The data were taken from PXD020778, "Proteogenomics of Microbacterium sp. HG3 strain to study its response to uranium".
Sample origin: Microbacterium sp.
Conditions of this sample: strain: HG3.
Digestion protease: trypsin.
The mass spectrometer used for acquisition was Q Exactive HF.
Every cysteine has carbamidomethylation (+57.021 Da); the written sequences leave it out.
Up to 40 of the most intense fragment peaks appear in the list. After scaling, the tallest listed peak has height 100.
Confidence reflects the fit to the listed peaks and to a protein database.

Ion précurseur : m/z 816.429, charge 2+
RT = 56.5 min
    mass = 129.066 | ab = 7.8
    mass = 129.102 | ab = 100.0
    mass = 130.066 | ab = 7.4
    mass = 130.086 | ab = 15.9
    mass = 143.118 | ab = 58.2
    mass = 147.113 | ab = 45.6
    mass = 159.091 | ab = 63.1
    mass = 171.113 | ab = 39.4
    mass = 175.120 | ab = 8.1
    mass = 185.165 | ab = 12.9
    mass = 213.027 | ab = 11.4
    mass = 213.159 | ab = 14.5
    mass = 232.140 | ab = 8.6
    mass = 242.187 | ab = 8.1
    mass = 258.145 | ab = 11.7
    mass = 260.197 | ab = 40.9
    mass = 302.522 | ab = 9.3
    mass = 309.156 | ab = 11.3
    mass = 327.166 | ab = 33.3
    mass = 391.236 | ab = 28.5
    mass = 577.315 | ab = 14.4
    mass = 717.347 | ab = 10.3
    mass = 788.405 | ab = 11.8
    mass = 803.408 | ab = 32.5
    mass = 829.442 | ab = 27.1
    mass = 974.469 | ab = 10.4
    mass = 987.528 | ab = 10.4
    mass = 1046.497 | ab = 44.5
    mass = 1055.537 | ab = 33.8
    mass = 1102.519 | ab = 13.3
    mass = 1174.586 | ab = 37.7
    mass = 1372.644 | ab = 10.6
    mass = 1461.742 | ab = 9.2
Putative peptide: GISSLKNEPEWMLK
Confidence in the match: near certain, 99%
Modifications: none; Monoisotopic mass: 1630.8389 Da; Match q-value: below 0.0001; Order not shown by the fragments: G1-I2, S4-L5, N7-E8, P9-E10
Identified fragments: 147.113 y1, 260.197 y2, 391.236 y3, 577.315 y4, 803.408 y6, 1046.497 y8, 1174.586 y9, 1461.742 y12, 171.113 b2, 258.145 b3, 829.442 b8, 1055.537 b10, 1372.644 b12, 129.102 y1-H2O, 130.086 y1-NH3, 242.187 y2-H2O, 327.166 b4-H2O, 143.118 a2, 159.091 Imm-W